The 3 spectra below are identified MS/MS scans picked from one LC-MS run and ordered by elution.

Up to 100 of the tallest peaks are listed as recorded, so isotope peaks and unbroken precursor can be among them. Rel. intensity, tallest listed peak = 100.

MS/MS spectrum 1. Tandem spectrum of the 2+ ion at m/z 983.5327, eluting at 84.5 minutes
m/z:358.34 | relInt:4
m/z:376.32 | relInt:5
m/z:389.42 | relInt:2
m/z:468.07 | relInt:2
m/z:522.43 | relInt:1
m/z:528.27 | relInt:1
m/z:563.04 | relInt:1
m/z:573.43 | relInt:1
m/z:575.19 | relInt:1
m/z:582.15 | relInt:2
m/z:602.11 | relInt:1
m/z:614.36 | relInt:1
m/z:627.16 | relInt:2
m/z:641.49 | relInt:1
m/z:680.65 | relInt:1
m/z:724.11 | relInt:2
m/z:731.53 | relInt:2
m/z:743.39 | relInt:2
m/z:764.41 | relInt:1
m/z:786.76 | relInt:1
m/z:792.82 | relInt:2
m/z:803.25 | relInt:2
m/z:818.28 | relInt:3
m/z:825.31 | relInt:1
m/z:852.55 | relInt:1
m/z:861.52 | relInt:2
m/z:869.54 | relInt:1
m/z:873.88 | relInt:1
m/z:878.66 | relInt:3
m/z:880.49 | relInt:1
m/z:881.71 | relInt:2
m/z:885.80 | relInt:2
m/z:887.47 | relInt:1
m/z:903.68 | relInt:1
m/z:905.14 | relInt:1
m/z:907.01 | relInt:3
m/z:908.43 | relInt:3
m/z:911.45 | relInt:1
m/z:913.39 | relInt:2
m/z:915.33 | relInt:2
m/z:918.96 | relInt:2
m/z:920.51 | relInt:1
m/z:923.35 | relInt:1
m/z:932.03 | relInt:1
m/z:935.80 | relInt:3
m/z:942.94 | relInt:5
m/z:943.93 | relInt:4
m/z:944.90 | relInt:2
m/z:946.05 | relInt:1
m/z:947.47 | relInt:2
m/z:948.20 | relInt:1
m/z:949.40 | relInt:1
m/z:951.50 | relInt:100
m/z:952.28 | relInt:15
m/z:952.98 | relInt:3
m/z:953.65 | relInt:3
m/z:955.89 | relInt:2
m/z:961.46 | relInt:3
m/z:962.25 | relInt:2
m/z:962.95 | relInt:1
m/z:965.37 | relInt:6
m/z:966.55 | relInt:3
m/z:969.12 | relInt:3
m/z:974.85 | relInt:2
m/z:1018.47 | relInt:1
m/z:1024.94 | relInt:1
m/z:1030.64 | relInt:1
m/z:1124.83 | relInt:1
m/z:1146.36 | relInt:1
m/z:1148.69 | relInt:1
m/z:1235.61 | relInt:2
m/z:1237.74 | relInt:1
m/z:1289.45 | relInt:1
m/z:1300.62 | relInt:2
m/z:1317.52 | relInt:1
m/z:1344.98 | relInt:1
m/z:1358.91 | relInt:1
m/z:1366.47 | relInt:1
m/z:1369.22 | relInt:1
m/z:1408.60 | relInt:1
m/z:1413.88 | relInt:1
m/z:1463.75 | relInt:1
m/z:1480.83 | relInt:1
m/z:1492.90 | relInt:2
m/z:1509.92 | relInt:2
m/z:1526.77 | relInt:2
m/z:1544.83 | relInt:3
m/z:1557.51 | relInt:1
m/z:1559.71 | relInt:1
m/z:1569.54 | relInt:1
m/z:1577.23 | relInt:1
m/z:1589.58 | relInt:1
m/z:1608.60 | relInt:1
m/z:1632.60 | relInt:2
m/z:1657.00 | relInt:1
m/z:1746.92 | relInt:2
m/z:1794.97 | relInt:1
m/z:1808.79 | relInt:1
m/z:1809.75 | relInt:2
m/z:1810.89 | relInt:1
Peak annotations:
y1 376.32
y12 1509.92
y4 731.53
y12-NH3 1492.90
y6 947.47
Putative peptide: [TMT6plex]-QVTGGAM[Oxidation]EESELIK[TMT6plex] (90%)
Monoisotopic mass: 1965.0494 Da; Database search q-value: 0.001; Neutral mass: 1965.051 Da

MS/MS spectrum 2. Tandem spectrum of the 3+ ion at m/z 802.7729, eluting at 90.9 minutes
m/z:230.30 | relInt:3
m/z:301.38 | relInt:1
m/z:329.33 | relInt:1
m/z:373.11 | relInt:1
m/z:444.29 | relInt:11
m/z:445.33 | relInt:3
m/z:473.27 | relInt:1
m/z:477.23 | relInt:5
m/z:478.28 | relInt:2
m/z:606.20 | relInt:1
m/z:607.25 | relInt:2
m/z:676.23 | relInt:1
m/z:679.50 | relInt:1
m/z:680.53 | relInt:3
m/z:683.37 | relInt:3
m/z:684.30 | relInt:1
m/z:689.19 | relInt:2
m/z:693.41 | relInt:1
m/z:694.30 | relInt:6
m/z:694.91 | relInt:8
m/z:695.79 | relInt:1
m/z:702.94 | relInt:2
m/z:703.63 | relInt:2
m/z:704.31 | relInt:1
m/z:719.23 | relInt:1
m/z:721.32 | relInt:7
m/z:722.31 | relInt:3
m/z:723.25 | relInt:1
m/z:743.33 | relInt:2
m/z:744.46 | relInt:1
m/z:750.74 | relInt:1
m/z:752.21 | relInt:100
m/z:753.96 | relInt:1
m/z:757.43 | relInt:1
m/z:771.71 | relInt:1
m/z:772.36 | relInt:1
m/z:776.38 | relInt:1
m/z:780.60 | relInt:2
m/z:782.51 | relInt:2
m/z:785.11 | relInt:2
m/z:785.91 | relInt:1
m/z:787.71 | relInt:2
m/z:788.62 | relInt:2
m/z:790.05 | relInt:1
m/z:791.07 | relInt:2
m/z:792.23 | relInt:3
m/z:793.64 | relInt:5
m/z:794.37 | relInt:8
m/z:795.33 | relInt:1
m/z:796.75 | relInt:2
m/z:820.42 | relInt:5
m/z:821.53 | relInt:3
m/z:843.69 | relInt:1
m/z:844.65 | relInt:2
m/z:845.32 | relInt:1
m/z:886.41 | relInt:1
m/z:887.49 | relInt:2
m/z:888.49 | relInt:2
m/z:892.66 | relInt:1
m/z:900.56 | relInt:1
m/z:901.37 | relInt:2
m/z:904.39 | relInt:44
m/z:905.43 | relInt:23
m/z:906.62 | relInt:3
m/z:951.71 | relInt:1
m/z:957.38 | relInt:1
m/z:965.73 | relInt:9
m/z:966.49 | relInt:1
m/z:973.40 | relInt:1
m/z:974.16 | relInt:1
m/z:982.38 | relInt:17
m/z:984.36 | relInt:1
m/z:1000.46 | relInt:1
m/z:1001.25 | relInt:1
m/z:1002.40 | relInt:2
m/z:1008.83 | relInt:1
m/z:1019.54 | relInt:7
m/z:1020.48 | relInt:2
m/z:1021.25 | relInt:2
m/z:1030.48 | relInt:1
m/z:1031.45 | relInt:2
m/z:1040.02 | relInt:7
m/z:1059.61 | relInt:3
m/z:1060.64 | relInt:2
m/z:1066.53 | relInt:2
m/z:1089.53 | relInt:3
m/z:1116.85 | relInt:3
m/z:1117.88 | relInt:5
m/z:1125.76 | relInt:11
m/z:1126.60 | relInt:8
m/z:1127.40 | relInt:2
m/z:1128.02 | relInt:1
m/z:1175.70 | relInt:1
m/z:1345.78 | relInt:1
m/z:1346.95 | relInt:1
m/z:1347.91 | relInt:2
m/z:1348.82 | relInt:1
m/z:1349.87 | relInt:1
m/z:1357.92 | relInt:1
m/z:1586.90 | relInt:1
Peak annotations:
b9^2 752.21
y8 904.39
y8+i 905.43
y15^2 982.38
b2 444.29
b13^2 965.73
y12^2 794.37
b8^2 694.91
y16^2 1040.02
b4 721.32
y9 1019.54
y4 477.23
b5 820.42
b16^2 1116.85
b2+i 445.33
b4+i 722.31
b5+i 821.53
y9+i 1020.48
b11^2 844.65
parent-H2O^3 796.75
y12-H2O^2 785.11
y4+i 478.28
Putative peptide: [TMT6plex]-VDYNVPLK[TMT6plex]DGQIESNTR (99%)
Monoisotopic mass: 2405.2956 Da; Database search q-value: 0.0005; Neutral mass: 2405.297 Da

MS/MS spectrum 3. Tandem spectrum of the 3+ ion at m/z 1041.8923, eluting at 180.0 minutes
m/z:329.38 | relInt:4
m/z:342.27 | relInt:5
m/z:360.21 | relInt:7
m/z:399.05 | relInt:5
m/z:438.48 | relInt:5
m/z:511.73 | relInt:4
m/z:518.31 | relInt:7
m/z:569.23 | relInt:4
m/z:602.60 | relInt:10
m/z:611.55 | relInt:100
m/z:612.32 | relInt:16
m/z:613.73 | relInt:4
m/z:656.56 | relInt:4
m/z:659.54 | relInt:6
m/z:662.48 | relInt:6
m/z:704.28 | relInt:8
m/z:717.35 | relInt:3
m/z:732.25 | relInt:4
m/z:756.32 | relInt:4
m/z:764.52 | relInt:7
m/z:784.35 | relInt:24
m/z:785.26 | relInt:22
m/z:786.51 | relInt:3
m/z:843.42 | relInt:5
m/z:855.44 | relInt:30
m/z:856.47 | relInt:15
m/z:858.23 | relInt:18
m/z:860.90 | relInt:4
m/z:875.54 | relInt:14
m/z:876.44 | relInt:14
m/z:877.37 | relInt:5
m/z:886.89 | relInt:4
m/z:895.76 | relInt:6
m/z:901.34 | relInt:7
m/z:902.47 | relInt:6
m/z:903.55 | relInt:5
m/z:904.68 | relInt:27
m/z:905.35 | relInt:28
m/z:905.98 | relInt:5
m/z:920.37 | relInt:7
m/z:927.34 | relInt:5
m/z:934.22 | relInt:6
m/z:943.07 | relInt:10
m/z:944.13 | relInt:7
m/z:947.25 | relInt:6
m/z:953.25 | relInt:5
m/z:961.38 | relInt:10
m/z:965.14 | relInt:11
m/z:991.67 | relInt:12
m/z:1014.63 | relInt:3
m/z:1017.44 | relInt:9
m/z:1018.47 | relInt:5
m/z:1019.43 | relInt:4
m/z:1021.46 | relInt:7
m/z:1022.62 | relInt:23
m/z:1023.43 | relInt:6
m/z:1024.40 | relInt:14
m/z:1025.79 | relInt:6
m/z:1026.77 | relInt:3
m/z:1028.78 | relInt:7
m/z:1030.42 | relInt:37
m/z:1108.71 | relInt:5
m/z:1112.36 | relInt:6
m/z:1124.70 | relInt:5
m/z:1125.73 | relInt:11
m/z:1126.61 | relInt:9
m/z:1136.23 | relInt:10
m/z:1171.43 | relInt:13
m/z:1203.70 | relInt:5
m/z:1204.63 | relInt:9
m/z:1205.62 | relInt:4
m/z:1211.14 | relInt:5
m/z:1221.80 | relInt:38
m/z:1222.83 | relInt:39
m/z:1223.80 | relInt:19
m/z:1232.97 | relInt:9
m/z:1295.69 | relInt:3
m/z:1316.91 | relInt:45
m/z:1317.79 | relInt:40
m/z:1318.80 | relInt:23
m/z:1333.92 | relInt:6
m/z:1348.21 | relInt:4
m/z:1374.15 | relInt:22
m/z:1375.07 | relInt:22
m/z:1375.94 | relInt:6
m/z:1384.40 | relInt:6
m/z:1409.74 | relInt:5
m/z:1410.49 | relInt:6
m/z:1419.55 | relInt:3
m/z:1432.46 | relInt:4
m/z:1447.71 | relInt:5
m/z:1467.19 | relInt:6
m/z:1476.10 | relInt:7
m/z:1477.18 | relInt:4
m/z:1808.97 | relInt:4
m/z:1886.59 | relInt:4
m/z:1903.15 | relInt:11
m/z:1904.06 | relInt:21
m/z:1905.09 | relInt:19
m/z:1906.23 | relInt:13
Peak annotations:
y12^2 611.55
b9 1316.91
b9+i 1317.79
y12 1221.80
y8 855.44
y18^2 904.68
y7 784.35
b24-H2O^2 or b10 1374.15
y19-NH3 1904.06
y19-NH3+i 1905.09
b13^2 858.23
y8+i 856.47
y17^2 876.44
b16-H2O^2 991.67
b15 1903.15
b15-H2O^2 943.07
b8^2 or y12-H2O^2 602.60
y19^2 961.38
y12-NH3 1204.63
b7 1017.44
y3-NH3 342.27
b7+i 1018.47
y11 1124.70
y12-NH3+i 1205.62
b1 329.38
b4 656.56
Putative peptide: [TMT6plex]-VLVDVFDWLGPDESTPPTAAPTQVALR (90%)
Monoisotopic mass: 3122.6491 Da; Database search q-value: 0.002; Neutral mass: 3122.655 Da

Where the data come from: The origin of the sample is Paratrimastix pyriformis. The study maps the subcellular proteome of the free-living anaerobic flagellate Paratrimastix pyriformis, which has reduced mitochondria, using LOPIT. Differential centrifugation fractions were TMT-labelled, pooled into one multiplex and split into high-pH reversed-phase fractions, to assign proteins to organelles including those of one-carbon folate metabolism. Sample details: material: cells; tmt channels: differential centrifugation subcellular fractions (LOPIT). Cleaved with trypsin. Setup: Orbitrap Fusion, CID. Low-resolution MS/MS; allow 0.5 m/z on fragment masses.